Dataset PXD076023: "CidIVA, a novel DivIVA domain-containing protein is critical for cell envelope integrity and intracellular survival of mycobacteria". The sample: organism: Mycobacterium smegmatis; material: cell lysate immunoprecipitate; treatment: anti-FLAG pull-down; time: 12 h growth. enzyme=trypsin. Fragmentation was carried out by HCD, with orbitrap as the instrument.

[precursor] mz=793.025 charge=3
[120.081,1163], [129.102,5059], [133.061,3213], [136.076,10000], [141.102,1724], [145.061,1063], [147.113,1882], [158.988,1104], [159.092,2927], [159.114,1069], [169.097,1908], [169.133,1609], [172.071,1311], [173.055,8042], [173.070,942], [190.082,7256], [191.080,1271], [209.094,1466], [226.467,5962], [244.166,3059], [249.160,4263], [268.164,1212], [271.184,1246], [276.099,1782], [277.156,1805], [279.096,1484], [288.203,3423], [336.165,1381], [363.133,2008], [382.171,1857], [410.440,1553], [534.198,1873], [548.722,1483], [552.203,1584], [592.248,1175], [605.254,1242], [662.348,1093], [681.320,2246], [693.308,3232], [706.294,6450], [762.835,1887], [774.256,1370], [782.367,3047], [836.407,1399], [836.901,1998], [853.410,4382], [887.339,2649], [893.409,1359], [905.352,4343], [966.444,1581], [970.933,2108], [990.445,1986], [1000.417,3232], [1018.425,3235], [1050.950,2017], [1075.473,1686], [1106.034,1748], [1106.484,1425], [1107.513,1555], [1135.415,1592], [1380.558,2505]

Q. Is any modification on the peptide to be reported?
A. No, there is none to report.

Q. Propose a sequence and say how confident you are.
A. YLADEHDHDLSDLATYDDIR
Reliability: 0.99
Also possible: none in contention

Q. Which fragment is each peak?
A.
m/z 288.203: y2
m/z 681.320: y5
m/z 782.367: y6
m/z 853.410: y7
m/z 893.409: y15++
m/z 1050.950: y18++
m/z 1107.513: y19++
m/z 277.156: b2
m/z 548.722: b9++
m/z 706.294: b12++
m/z 762.835: b13++
m/z 249.160: a2
m/z 136.076: immonium Y

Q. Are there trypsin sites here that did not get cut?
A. None were missed.

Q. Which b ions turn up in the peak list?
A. b2, b9, b12 and b13.